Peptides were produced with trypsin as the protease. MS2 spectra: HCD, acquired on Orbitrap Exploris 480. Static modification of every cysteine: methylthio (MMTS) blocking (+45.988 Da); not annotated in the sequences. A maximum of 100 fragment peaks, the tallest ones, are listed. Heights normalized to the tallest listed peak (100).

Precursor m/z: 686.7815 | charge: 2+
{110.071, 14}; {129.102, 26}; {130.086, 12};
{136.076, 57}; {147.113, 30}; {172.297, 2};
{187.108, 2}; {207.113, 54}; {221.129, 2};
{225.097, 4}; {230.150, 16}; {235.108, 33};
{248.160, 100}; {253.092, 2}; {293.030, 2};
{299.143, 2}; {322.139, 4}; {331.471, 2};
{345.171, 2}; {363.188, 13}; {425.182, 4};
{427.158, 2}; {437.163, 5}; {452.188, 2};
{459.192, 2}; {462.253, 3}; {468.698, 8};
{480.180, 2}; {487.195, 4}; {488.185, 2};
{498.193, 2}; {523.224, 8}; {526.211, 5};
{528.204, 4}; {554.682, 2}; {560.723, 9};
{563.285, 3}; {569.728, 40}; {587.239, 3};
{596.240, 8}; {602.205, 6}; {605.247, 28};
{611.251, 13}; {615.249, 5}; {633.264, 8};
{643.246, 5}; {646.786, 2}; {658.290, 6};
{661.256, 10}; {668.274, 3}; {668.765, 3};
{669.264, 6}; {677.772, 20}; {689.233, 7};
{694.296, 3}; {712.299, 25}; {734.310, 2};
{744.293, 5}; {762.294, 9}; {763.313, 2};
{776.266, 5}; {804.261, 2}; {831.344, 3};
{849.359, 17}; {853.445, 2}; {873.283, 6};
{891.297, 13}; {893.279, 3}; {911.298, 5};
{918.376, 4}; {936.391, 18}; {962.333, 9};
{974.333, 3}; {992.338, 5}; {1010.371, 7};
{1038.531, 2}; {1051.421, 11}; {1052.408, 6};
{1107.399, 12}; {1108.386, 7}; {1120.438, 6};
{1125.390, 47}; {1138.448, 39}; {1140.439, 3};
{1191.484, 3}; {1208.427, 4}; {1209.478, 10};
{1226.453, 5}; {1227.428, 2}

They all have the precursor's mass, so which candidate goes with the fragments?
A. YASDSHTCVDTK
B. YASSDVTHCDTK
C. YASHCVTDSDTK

Which one? A, YASDSHTCVDTK.

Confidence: 0.99
Annotation: y2 (248.16) | imm(Y) (136.08) | a2 (207.11) | b10 (1125.39) | y10++ (569.73) | y10 (1138.45) | b2 (235.11) | y1 (147.11) | y11++ (605.25) | y1-H2O (129.10) | y6 (712.30) | parent-H2O++ (677.77) | y8 (936.39) | y7 (849.36) | y2-H2O (230.15) | imm(H) (110.07) | y5 (611.25) | y3 (363.19) | y1-NH3 (130.09) | b10-H2O (1107.40) | y9 (1051.42) | y11 (1209.48) | b6 (661.26) | y10-H2O++ (560.72) | b7 (762.29) | y11-H2O++ (596.24) | y8++ (468.70) | a6 (633.26) | b9 (1010.37) | y10-H2O (1120.44) | y9++ (526.21) | b4 (437.16) | b6-H2O (643.25) | b8 (911.30) | b7-H2O (744.29) | b11 (1226.45) | y8-H2O (918.38) | b3 (322.14) | y7++ (425.18) | b11-H2O (1208.43) | int(SH) (225.10) | y7-H2O (831.34) | y4 (462.25) | b8-H2O (893.28) | y6-H2O (694.30) | y11-H2O (1191.48) | a7 (734.31) | y3-H2O (345.17) | int(SDSH) (427.16)